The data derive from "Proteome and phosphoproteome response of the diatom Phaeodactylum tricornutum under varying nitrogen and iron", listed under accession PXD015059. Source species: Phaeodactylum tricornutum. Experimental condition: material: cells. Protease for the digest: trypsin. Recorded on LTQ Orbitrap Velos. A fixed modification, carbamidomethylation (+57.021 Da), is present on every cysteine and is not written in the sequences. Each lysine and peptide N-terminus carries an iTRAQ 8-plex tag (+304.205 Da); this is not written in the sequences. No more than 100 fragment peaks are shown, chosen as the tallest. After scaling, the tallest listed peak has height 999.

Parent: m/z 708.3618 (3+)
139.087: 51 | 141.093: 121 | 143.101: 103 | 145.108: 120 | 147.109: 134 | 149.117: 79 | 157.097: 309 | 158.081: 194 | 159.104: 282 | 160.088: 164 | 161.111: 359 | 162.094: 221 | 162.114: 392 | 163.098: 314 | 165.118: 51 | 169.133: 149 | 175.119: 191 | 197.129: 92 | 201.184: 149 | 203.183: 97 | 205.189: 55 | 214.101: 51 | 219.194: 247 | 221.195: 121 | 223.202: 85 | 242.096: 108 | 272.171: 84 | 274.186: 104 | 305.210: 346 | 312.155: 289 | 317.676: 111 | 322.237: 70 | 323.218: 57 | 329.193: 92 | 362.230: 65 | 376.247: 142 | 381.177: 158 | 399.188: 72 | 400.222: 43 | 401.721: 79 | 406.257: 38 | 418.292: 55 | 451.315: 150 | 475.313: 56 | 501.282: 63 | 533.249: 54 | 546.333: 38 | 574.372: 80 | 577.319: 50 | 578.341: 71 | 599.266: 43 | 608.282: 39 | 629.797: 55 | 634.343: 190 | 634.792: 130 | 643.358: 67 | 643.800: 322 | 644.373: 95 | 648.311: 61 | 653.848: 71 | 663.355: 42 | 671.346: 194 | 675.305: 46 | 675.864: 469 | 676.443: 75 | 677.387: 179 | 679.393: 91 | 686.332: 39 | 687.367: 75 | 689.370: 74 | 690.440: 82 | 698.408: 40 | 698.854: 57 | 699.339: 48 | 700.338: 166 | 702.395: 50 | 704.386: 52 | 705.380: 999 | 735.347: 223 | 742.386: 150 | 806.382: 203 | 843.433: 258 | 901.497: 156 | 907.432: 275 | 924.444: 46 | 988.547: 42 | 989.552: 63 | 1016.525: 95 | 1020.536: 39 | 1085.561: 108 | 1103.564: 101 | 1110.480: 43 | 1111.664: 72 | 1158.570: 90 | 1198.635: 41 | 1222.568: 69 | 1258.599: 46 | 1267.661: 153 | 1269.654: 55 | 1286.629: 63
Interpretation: ASNGAPVDSLTASM[+15.9949]TAGPR (prob. 0.99)
Modifications: oxidation on M14
Monoisotopic mass: 2122.0631 Da
Share of listed intensity explained: 37%
Bonds covered: 15 of 18
Protein match: Catalase (PTTT1_LOCUS50403, A0A8J9X883)
Organism: Phaeodactylum tricornutum
Stretches of unproven order: S2-N3, P6-V7, T15-A16
Fragment assignments: {"175.119": "y1", "272.171": "y2", "305.210": "intact tag", "312.155": "internal PVD", "329.193": "y3", "376.247": "b1", "399.188": "internal PVDS", "501.282": "y5", "577.319": "b3", "634.343": "b4", "648.311": "y6", "671.346": "y7-CH4SO", "677.387": "a5", "687.367": "b5-H2O", "705.380": "b5", "735.347": "y7", "742.386": "y8-CH4SO", "806.382": "y8", "843.433": "y9-CH4SO", "901.497": "b7", "907.432": "y9", "1016.525": "b8", "1085.561": "b9-H2O", "1103.564": "b9", "1158.570": "y12-CH4SO", "1198.635": "b10-H2O", "1222.568": "y12"}